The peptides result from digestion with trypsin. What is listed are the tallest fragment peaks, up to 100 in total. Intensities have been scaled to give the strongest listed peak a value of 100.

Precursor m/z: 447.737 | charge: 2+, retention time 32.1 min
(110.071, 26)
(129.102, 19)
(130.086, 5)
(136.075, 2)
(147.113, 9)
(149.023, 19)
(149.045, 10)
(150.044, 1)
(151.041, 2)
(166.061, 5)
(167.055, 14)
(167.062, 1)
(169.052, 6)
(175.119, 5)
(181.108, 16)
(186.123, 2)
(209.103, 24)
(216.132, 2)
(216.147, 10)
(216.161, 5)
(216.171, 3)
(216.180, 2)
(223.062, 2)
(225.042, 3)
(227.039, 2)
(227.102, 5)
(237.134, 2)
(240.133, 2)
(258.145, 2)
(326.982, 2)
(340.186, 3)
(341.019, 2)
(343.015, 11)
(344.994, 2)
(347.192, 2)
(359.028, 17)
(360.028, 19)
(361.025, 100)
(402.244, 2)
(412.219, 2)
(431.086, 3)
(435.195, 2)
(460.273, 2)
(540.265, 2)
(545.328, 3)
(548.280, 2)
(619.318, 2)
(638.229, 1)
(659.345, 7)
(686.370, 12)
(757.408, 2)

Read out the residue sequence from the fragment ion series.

The neutral mass calculated from the precursor m/z 447.737 and charge 2+ is 893.459 Da.

The y ladder begins at 19.018 (water plus a proton) and is read from the C-terminus:
y1 147.113: +128.095 = K
y3 347.192: +200.079 = a gap that may be A + E (this step gives no order)
y4 460.273: +113.081 = L/I
y6 686.370: +226.097 = a gap that may be E + P (this step gives no order)
y7 757.408: +71.038 = A
How far from the last y ion to MH+? 137.06 = H

b ions, from the N-terminus, starting at a proton (1.007):
b2 209.103: +208.096 = a gap that may be A + H (this step gives no order)
b4 435.195: +226.092 = a gap that may be E + P (this step gives no order)
b5 548.280: +113.085 = L/I
b6 619.318: +71.038 = A
Beyond the last b ion, up to the whole peptide (MH+, less water): 257.14 = a gap that may be E + K, or R + T (this step gives no order)

Joining the ladders at b 619.318 and y 147.113: 129.04 = E

Sequence with mass gaps: HA<gap 226.092>LAEK. Each L may be isoleucine.

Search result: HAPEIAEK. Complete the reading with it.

226.092: PE, 226.095 by calculation
The whole peptide comes to 893.461 Da, against 893.459 measured.

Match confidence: secure, 99%
Ions assigned: 147.113 -> y1, 347.192 -> y3, 460.273 -> y4, 686.370 -> y6, 757.408 -> y7, 209.103 -> b2, 435.195 -> b4, 548.280 -> b5, 619.318 -> b6, 129.102 -> y1-H2O, 130.086 -> y1-NH3, 258.145 -> y2-H2O, 181.108 -> a2, 340.186 -> int PEI, 540.265 -> int PEIAE, 110.071 -> Imm-H